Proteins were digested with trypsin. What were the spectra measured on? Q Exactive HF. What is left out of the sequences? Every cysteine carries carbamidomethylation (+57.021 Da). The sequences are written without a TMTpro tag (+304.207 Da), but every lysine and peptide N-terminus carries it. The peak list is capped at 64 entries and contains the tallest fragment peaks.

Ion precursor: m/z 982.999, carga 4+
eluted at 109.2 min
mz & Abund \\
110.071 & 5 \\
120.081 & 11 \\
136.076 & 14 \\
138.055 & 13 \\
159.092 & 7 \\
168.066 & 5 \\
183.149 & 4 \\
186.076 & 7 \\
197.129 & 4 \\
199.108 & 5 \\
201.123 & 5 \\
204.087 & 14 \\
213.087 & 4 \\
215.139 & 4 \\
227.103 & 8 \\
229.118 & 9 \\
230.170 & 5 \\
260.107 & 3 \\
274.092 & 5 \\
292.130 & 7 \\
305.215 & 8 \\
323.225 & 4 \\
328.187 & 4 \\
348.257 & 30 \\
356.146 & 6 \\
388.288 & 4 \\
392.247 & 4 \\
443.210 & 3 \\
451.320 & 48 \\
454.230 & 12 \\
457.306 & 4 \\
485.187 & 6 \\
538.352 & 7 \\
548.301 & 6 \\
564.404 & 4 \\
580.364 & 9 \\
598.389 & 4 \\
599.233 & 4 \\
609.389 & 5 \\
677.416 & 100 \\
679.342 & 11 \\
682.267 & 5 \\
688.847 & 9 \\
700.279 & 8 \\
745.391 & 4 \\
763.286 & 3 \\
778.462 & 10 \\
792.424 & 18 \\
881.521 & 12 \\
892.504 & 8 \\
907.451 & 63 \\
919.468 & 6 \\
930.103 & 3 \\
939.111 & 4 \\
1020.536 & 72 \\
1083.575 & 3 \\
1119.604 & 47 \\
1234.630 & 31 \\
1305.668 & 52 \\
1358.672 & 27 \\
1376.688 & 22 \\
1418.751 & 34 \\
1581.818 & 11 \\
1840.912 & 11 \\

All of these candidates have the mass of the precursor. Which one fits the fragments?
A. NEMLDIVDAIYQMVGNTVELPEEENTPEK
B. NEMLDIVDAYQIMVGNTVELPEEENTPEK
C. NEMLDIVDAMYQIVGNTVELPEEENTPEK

Selected: A, NEMLDIVDAIYQMVGNTVELPEEENTPEK.

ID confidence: confident, 99%
Peak annotations: 451.320 is y1, 580.364 is y2, 677.416 is y3, 778.462 is y4, 892.504 is y5, 1376.688 is y9, 688.847 is y9²⁺, 745.391 is y10²⁺, 548.301 is b2, 679.342 is b3, 792.424 is b4, 907.451 is b5, 1020.536 is b6, 1119.604 is b7, 1234.630 is b8, 1305.668 is b9, 1418.751 is b10, 1581.818 is b11, 1840.912 is b13, 1358.672 is y9-H2O, 199.108 is internal TP, 201.123 is internal TV, 227.103 is internal PE, 229.118 is internal LD, 260.107 is internal QM, 292.130 is internal YQ, 328.187 is internal DIV, 356.146 is internal PEE, 443.210 is internal DIVD, 485.187 is internal PEEE, 599.233 is internal PEEEN, 700.279 is internal PEEENT, 136.076 is imm Y, 305.215 is cleaved tag